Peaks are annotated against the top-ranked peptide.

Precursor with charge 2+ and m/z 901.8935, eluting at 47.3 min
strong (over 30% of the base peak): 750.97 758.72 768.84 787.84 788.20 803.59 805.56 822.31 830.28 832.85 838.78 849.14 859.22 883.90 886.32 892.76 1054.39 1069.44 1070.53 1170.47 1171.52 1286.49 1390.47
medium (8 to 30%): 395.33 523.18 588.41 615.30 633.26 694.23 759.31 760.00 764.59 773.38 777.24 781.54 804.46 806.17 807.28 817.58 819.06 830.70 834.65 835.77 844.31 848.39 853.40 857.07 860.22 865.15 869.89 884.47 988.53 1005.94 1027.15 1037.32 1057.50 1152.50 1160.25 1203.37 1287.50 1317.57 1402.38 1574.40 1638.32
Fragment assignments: y3 at 395.33; y7 at 853.40; y9 at 1069.44; y10 at 1170.47; y11 at 1317.57; y13^2 at 759.31; y14^2 at 787.84; b6 at 633.26; y10-H2O at 1152.50; b6-H2O at 615.30; b13-H2O at 1390.47; prec-H2O^2 at 892.76; y9+i at 1070.53; y10+i at 1171.52
Leading candidate: LDGPCFTSEDEDVFTK 90%
PTMs: none | Precursor error: +0.4 ppm | Explained intensity: 31% | Backbone bonds with an ion: 7 of 15 | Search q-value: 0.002 | Protein: Rod cGMP-specific 3',5'-cyclic phosphodiesterase subunit beta (Pde6b, P23440) | Location: 196-211 | Organism: Mus musculus | Observed mass: 1801.772 Da | Order not shown by the fragments: L1-D2, P4-C5, S8-E9, D10-V13, F14-K16

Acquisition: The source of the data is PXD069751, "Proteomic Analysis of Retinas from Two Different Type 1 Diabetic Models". The biological source of the sample is Mus musculus. Conditions of this sample: material: retina. The proteins had been digested by trypsin. Fragmentation: CID; instrument: Orbitrap Eclipse. Low-resolution MS/MS; allow 0.5 m/z on fragment masses.